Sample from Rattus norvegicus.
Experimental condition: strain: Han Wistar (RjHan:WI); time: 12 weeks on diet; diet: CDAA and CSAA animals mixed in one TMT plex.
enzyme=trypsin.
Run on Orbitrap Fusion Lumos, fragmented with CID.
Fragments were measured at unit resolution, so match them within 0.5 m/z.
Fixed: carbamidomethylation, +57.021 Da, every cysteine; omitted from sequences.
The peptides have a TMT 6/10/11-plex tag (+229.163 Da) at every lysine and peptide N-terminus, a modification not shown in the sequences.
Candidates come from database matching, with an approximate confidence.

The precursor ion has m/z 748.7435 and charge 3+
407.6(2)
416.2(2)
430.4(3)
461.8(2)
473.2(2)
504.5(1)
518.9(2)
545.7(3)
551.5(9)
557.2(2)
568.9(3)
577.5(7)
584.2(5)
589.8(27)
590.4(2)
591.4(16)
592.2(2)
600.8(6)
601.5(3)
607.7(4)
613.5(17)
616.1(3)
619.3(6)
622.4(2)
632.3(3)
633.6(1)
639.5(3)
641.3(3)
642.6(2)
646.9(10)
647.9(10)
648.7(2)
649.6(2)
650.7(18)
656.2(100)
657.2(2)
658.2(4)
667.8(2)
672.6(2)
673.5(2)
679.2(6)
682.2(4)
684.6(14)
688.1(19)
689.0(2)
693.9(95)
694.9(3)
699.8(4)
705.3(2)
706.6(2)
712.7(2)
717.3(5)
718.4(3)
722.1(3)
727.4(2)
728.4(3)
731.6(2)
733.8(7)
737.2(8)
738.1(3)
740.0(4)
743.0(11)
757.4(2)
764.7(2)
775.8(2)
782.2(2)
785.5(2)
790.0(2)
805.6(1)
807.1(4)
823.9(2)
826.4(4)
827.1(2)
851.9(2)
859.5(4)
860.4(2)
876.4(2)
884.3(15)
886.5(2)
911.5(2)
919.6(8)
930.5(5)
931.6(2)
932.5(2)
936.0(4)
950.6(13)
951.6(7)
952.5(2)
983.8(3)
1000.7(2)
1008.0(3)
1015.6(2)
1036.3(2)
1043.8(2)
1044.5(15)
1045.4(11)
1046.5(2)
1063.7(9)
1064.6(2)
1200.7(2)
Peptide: LCENIANHLKDAQLF
Estimated confidence: 99%
Chemical formula: C94[13C]8H164N24[15N]2O28S | Theoretical neutral mass: 2243.2138 Da | Precursor error: -2.3 ppm | Source protein: Catalase (Cat, P04762) | Protein's organism: Rattus norvegicus | Precursor neutral mass: 2243.209 Da
Interpreted peaks:
b10+++ 551.5
b11+++ 589.8
b8++ 591.4
y8++ 600.8
b12+++ 613.5
b3 632.3
b13+++ 656.2
y10-H2O++ 684.6
b4-H2O 728.4
p-H2O+++ 743.0
y12++ 807.1
b5 859.5
b5 M+1 860.4
b11++ 884.3
b12++ 919.6
b6 930.5
b6 M+1 931.6
y6 950.6
b13++ 983.8
b7 1044.5
b7 M+1 1045.4
y7 1063.7
y7 M+1 1064.6
y8 1200.7